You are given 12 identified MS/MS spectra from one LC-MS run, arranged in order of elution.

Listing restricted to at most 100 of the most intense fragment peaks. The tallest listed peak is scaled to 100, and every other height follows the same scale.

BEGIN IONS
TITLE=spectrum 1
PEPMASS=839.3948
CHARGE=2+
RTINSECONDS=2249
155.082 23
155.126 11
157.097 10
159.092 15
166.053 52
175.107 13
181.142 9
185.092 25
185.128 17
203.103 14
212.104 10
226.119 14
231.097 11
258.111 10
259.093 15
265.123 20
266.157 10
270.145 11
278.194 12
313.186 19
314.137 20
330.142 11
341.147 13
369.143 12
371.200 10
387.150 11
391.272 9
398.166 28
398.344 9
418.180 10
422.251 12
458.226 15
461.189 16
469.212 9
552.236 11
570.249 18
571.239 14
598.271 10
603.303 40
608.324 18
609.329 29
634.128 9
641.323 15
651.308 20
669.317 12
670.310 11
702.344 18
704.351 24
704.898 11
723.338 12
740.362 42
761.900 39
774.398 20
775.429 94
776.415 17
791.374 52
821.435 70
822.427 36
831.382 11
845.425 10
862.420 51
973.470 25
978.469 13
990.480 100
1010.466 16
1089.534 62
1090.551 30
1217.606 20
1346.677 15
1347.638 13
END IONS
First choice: TTEEQVQASTPC[+125.0477]PR[+6.0201]
ID confidence: fairly confident, 90%
Peaks accounted for:
990.480	y8
862.420	y7
603.303	y4
185.092	b2-H2O
704.351	y5
1217.606	y10
314.137	b3-H2O
461.189	b4
571.239	b5-H2O
203.103	b2
175.107	a2
278.194	y2
369.143	internal EEQ-H2O
387.150	internal EEQ
670.310	b6-H2O
181.142	y1

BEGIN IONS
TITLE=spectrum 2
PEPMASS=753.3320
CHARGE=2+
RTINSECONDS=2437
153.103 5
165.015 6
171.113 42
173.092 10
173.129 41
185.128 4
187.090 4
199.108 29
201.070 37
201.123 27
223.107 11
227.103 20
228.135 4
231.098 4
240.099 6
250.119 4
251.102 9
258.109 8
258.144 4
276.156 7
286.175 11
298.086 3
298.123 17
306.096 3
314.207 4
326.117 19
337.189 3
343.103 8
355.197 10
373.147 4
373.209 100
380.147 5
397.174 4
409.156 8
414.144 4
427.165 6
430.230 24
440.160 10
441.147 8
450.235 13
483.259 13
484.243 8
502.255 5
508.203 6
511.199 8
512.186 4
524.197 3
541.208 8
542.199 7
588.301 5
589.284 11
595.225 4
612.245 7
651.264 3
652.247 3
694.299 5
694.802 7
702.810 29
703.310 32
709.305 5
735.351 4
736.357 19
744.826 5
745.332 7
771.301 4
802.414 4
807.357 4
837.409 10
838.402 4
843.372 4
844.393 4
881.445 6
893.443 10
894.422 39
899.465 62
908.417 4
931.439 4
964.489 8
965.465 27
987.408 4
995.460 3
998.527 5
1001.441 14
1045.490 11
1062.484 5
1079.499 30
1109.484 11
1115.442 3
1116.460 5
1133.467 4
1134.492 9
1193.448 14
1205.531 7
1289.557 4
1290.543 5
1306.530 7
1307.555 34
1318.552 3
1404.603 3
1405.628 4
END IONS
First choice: TPC[+125.0477]NAGTFSQ[+0.9840]PEK
ID confidence: fairly confident, 90%
Peaks accounted for:
373.209	y3
171.113	a2
894.422	y8
1307.555	y11
703.310	y12++ isotope
1079.499	y10
702.810	y12++
199.108	b2
965.465	y9
227.103	internal Q[+0.9840]P
326.117	internal PC[+125.0477]
736.357	y6
298.123	internal PC[+125.0477]-CO
589.284	y5
355.197	y3-H2O
837.409	y7
440.160	internal PC[+125.0477]N
484.243	y4-H2O
541.208	b4
409.156	b3-H2O
511.199	internal PC[+125.0477]NA
694.802	y12-NH3++ isotope
612.245	b5
276.156	y2
745.332	precursor-NH3++ isotope
427.165	b3
502.255	y4
744.826	precursor-NH3++
694.299	y12-NH3++
1290.543	y11-NH3
1062.484	y10-NH3
258.144	y2-H2O
1133.467	b10
1289.557	y11-H2O
595.225	b5-NH3
414.144	internal C[+125.0477]NA
651.264	b6-H2O
1404.603	y12
652.247	b6-NH3
1115.442	b10-H2O

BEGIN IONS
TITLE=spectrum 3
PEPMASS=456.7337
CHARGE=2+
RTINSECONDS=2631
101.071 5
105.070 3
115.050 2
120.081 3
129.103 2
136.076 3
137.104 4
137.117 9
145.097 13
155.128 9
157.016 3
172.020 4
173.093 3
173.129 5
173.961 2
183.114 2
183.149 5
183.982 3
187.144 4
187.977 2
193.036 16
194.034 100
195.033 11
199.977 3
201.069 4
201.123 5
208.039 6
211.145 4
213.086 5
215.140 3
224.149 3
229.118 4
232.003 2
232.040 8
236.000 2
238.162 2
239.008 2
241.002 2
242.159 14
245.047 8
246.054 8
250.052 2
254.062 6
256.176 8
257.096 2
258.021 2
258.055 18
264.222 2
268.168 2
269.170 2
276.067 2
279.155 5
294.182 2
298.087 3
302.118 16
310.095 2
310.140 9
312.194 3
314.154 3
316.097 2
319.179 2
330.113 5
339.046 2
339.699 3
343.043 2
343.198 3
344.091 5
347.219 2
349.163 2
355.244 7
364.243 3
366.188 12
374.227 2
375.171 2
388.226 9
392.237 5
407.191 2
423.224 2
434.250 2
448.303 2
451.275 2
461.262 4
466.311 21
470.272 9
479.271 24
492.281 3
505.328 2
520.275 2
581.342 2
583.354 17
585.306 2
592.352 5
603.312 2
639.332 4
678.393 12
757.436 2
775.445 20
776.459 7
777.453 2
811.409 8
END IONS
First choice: TC[+125.0477]LDLSK[+8.0142]
ID confidence: fairly confident, 90%
Peaks accounted for:
583.354	y5
302.118	a2
242.159	y2
470.272	y4
155.128	y1
137.117	y1-H2O
811.409	y6
355.244	y3
330.113	b2
224.149	y2-H2O

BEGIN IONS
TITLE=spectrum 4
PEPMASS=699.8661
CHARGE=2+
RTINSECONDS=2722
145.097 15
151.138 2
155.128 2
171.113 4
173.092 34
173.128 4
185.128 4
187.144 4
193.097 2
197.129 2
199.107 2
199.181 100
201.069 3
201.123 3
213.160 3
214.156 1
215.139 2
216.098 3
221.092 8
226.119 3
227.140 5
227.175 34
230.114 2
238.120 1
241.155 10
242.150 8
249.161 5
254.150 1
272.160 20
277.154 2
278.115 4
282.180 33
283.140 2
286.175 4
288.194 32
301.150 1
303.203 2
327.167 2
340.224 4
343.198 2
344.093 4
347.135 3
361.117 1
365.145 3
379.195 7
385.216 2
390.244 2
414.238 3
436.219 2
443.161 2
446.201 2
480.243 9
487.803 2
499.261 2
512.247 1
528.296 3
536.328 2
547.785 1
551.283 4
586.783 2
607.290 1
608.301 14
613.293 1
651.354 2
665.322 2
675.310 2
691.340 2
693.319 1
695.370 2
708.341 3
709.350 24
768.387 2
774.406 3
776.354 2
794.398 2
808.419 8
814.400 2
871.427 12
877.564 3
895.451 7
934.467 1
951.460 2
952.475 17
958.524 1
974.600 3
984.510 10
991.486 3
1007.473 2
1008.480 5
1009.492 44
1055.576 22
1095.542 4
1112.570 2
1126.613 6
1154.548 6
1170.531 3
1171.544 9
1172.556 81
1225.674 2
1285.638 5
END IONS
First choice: IIYGGSVTGATC[+125.0477]K[+4.0251]
ID confidence: fairly confident, 90%
Peaks accounted for:
199.181	a2
1172.556	y11
1009.492	y10
227.175	b2
173.092	internal AT
709.350	y6
952.475	y9
145.097	internal AT-CO
608.301	y5
480.243	y3
808.419	y7
221.092	internal YG
379.195	y2
895.451	y8
1154.548	y11-H2O
1285.638	y12
249.161	internal IY-CO
551.283	y4
278.115	internal YGG
173.128	internal VT-CO
991.486	y10-H2O
201.123	internal VT
365.145	internal YGGS
193.097	internal YG-CO
277.154	internal IY
151.138	y1
230.114	internal TGA
586.783	y11++
934.467	y9-H2O
301.150	internal GGSV

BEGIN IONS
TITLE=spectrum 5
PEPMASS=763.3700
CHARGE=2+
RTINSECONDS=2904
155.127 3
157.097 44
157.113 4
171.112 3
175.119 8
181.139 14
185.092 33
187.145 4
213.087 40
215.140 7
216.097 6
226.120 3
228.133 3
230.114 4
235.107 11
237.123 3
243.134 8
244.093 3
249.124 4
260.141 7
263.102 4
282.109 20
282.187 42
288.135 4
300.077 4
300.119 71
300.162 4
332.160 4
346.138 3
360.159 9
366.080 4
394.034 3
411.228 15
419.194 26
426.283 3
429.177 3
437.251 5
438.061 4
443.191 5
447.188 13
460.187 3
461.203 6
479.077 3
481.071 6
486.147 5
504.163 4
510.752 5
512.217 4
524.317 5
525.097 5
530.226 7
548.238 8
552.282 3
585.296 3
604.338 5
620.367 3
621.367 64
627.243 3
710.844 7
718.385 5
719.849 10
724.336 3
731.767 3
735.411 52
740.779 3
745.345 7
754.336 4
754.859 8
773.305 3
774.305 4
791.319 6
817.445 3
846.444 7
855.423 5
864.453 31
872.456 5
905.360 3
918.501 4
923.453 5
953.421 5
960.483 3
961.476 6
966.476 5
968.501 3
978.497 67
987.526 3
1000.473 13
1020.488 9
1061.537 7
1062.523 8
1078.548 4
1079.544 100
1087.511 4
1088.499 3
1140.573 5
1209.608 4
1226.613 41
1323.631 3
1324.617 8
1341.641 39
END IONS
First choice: SPDFTNENPLETR[+6.0201]
ID confidence: confident, 99%
Modifications: a heavy SILAC label on R13 | Formula: C58[13C]6H98N18O25 | Mass error: +6.7 ppm | Explained intensity: 78% | Bond coverage: 12 of 12
Peaks accounted for:
1079.544	y9
300.119	b3
978.497	y8
621.367	y5
735.411	y6
157.097	a2
282.187	y2
1226.613	y10
213.087	internal PD
1341.641	y11
185.092	b2
864.453	y7
419.194	a4
282.109	b3-H2O
411.228	y3
181.139	y1
447.188	b4
235.107	internal DF-CO
719.849	y12++
243.134	internal LE
1062.523	y9-NH3
548.238	b5
754.859	precursor-NH3++
1324.617	y11-NH3
215.140	internal LE-CO
710.844	y12-H2O++
530.226	b5-H2O
1061.537	y9-H2O
846.444	y7-H2O
461.203	internal PDFT
216.097	internal TN
961.476	y8-NH3
791.319	b7
604.338	y5-NH3
524.317	y4
718.385	y6-NH3
263.102	internal DF
249.124	internal FT
429.177	b4-H2O
905.360	b8
773.305	b7-H2O
1323.631	y11-H2O
244.093	internal NE
960.483	y8-H2O

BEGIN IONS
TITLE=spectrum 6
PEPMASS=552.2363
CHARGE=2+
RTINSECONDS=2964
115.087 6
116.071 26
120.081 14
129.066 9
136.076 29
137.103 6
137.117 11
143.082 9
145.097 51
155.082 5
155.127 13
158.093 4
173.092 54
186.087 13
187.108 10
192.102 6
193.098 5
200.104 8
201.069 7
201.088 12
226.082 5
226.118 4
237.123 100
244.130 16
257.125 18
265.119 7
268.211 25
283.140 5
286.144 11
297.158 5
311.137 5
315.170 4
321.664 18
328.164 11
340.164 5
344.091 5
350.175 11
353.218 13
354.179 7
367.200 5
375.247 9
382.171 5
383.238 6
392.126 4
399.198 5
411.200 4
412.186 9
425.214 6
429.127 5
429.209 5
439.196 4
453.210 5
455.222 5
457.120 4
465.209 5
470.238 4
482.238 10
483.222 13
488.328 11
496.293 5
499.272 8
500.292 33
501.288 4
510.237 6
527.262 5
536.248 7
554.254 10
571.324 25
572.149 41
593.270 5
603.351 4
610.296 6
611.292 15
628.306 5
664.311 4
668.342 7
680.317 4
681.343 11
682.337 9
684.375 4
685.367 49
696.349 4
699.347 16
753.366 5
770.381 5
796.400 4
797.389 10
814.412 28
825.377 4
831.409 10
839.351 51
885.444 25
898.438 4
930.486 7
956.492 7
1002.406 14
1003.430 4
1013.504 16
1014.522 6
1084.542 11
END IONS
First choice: TYC[+125.0477]C[+125.0477]DLK[+8.0142]
ID confidence: fairly confident, 90%
Peaks accounted for:
237.123	a2
839.351	y5
572.149	internal C[+125.0477]C[+125.0477]D
136.076	imm. Y
268.211	y2
611.292	y4
1002.406	y6
155.127	y1
137.117	y1-H2O
265.119	b2
383.238	y3

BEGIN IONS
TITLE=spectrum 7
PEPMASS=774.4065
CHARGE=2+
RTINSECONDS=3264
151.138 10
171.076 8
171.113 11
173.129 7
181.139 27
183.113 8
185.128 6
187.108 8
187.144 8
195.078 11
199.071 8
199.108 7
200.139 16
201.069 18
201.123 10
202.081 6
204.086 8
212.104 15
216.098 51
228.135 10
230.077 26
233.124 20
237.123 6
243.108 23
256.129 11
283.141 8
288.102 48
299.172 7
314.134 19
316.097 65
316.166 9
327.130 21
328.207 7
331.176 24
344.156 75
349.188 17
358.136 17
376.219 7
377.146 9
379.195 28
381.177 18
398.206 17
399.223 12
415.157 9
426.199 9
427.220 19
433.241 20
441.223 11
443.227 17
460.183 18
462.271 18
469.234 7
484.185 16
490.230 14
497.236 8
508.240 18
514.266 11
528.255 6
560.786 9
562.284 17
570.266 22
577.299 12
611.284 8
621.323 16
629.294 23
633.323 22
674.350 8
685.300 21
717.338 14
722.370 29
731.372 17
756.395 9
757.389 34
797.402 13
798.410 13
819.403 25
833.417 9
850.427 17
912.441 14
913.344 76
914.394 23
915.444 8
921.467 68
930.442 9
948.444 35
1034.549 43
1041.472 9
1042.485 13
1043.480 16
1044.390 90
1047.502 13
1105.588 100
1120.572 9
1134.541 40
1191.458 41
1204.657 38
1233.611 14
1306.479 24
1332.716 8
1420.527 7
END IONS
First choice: TNQVAIAQTLEC[+125.0477]K[+4.0251]
ID confidence: fairly confident, 90%
Peaks accounted for:
1105.588	y9
344.156	b3
921.467	y7
216.098	b2
1034.549	y8
1204.657	y10
722.370	y5
379.195	y2
327.130	b3-NH3
508.240	y3
443.227	b4
850.427	y6
621.323	y4
490.230	y3-H2O
514.266	b5
151.138	y1
316.166	a3
426.199	b4-NH3
497.236	b5-NH3
199.071	b2-NH3
1332.716	y11
299.172	internal QVA

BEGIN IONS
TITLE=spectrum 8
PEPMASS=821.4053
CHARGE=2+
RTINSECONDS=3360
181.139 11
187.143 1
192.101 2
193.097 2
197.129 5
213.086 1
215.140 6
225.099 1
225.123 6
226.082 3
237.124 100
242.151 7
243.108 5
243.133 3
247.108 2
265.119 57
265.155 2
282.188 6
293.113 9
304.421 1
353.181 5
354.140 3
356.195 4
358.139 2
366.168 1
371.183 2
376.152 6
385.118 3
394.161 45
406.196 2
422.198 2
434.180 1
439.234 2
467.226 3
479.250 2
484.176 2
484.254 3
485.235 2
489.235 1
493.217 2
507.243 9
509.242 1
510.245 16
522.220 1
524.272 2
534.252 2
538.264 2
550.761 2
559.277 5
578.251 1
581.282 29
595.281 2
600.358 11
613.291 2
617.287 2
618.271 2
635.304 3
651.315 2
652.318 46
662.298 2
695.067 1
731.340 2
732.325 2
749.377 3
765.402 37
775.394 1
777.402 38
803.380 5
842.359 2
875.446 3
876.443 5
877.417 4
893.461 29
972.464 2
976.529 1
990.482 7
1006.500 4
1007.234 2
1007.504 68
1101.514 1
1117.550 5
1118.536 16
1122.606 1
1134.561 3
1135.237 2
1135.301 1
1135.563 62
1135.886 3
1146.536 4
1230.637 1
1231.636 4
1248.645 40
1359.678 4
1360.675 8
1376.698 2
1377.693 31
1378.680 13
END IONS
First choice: TYELQNQLAAC[+125.0477]TR[+6.0201]
ID confidence: fairly confident, 90%
Peaks accounted for:
237.124	a2
1007.504	y8
1135.563	y9
265.119	b2
652.318	y5
394.161	b3
1248.645	y10
765.402	y6
1377.693	y11
893.461	y7
581.282	y4
510.245	y3
1118.536	y9-NH3
181.139	y1
507.243	b4
293.113	internal YE
1360.675	y11-NH3
242.151	internal LQ
990.482	b8
376.152	b3-H2O
215.140	internal EL-CO
225.123	internal EL-H2O
282.188	y2
559.277	y9-H2O++
1117.550	y9-H2O
243.108	internal QN
876.443	y7-NH3
1359.678	y11-H2O
356.195	internal LQN
635.304	b5
484.254	internal LQNQ
243.133	internal EL
875.446	y7-H2O
479.250	a4
731.340	b6-H2O
406.196	internal YEL
247.108	b2-H2O
493.217	y3-NH3
732.325	b6-NH3
485.235	internal ELQN
1230.637	y10-H2O
489.235	b4-H2O
366.168	a3

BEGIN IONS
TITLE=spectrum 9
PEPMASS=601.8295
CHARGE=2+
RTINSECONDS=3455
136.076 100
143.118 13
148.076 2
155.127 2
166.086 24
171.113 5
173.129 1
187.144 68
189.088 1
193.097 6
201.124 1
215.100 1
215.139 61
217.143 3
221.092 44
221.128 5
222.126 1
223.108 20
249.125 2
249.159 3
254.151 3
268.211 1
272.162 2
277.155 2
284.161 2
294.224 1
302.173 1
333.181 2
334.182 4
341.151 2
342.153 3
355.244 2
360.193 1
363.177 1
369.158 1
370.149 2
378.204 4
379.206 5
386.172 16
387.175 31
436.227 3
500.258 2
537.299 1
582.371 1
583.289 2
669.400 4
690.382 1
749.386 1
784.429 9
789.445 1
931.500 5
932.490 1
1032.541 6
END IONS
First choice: GITFDSGGISIK[+8.0142]
ID confidence: fairly confident, 90%
Modifications: a heavy SILAC label on K12 | Formula: C47[13C]6H87N11[15N]2O18 | Mass error: +0.9 ppm | Explained intensity: 11% | Bond coverage: 8 of 11
Peaks accounted for:
143.118	a2
784.429	y8
1032.541	y10
171.113	b2
931.500	y9
669.400	y7
254.151	b3-H2O
155.127	y1
272.162	b3
355.244	y3
582.371	y6
268.211	y2

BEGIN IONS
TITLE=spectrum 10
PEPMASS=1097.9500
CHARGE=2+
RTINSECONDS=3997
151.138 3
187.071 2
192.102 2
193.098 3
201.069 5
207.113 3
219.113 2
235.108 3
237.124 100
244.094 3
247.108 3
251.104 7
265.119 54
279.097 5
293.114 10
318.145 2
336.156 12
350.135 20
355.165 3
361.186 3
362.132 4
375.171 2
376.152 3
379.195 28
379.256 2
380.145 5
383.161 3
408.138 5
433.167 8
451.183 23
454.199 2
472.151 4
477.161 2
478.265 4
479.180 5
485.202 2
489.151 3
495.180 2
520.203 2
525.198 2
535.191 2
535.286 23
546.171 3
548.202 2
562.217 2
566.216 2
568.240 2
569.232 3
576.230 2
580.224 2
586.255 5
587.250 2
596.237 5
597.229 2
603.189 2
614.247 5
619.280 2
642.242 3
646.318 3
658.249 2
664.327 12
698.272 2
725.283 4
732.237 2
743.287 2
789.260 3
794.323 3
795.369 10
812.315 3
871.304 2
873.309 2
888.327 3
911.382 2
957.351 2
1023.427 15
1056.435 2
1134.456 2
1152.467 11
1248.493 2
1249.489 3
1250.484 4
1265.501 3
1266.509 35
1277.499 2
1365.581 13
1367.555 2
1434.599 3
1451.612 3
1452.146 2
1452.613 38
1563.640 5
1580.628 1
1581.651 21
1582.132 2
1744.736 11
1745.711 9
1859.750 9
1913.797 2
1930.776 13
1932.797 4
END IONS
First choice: TYADYESVNEC[+125.0477]MEGVC[+125.0477]K[+4.0251]
ID confidence: fairly confident, 90%
Peaks accounted for:
237.124	a2
265.119	b2
1452.613	y11
1266.509	y9
379.195	y2
451.183	b4
535.286	y4
1581.651	y12
350.135	internal YAD
1023.427	y7
1365.581	y10
1930.776	y15
664.327	y5
336.156	b3
1152.467	y8
293.114	internal YE
795.369	y6
1859.750	y14
251.104	internal DY-CO
279.097	internal DY
596.237	b5-H2O
614.247	b5
479.180	internal ADYE
380.145	internal YES
586.255	a5
1563.640	y12-H2O
408.138	internal DYE
472.151	internal NEC[+125.0477]
362.132	internal YES-H2O
725.283	b6-H2O
478.265	y3
1250.484	y9-NH3 isotope
1249.489	y9-NH3
646.318	y5-H2O
151.138	y1
812.315	b7-H2O
361.186	y2-H2O
207.113	internal YA-CO
247.108	b2-H2O
1434.599	y11-H2O
546.171	internal C[+125.0477]MEG
244.094	internal NE
489.151	internal EC[+125.0477]M
235.108	internal YA
187.071	internal AD
318.145	b3-H2O
1134.456	y8-H2O
1248.493	y9-H2O
743.287	b6
911.382	b8-H2O
603.189	internal NEC[+125.0477]M

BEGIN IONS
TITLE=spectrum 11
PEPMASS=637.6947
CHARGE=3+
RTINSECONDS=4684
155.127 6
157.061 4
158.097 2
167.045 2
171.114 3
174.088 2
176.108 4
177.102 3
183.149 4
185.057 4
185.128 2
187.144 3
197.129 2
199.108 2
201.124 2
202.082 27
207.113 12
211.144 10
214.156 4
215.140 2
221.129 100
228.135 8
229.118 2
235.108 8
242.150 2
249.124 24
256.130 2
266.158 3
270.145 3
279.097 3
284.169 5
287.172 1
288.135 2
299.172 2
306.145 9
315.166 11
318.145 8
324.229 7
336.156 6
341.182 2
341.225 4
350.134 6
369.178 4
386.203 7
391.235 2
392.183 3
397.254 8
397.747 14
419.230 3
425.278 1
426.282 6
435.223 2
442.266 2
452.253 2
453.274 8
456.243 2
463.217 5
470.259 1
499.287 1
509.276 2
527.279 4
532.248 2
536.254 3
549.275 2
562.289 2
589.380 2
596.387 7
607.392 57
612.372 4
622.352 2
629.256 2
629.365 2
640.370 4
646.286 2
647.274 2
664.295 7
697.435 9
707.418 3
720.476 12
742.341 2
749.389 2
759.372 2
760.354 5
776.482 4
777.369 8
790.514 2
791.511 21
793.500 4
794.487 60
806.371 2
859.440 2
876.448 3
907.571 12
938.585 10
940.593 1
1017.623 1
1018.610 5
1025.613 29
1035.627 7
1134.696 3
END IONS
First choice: SNLAYDIVQLPTGLTGIK[+8.0142]
ID confidence: confident, 99%
Modifications: a heavy SILAC label on K18 | Formula: C80[13C]6H143N19[15N]2O27 | Mass error: +1.0 ppm | Explained intensity: 33% | Bond coverage: 12 of 17
Peaks accounted for:
794.487	y8
202.082	b2
397.747	y8++
907.571	y9
315.166	b3
697.435	y7
596.387	y6
1035.627	y10
386.203	b4
664.295	b6
426.282	y4
350.134	internal AYD
155.127	y1
760.354	b7-NH3
1018.610	y10-NH3
463.217	internal LAYD
776.482	y8-H2O
185.057	b2-NH3
369.178	b4-NH3
1134.696	y11
392.183	internal YDI
876.448	b8
174.088	a2
647.274	b6-NH3
759.372	b7-H2O
299.172	internal NLA
256.130	internal PTG
646.286	b6-H2O
456.243	internal DIVQ
1017.623	y10-H2O
287.172	a3
470.259	internal PTGLT

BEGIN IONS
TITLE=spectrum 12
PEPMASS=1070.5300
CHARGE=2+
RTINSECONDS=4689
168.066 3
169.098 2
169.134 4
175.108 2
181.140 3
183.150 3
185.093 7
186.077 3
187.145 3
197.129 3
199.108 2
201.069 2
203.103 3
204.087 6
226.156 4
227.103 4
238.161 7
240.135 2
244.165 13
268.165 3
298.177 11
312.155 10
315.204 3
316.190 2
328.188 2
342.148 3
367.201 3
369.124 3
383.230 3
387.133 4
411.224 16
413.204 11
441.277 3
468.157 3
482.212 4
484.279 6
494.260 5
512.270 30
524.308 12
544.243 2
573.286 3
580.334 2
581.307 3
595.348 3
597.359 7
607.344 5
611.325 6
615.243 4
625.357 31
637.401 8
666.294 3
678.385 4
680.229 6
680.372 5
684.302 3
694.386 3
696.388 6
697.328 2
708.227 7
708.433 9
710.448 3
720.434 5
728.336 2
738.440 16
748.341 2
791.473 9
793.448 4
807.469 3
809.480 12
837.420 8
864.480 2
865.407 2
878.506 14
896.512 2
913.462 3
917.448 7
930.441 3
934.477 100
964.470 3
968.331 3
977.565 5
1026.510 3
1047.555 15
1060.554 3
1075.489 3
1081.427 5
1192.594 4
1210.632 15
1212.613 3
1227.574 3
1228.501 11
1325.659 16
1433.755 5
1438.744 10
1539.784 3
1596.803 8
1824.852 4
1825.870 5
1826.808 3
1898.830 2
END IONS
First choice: TTLC[+125.0477]GTLDYLPPEMIEGR[+6.0201]
ID confidence: fairly confident, 90%
Peaks accounted for:
934.477	y8
1325.659	y11
1047.555	y9
1210.632	y10
298.177	b3-H2O
1438.744	y12
837.420	y7
1596.803	y14
917.448	y8-NH3
238.161	y2
185.093	b2-H2O
611.325	y5
1825.870	y15 isotope
387.133	internal C[+125.0477]GT
1192.594	y10-H2O
1824.852	y15
369.124	internal C[+125.0477]GT-H2O
367.201	y3
203.103	b2
930.441	b8
1075.489	b9-H2O
1539.784	y13
181.140	y1
684.302	b6-H2O
697.328	internal PPEMIE
544.243	b4
316.190	b3
175.108	a2

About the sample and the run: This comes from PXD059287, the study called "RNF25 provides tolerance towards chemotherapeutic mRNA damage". Material from Homo sapiens was analysed. The sample: strain: HAP1; material: cells; dose: 5 µM; time: 4 hours; extract: diGly (ubiquitin remnant) peptide enrichment. The proteins had been digested by trypsin. The mass spectrometer used was Q Exactive Plus, with HCD as the fragmentation method.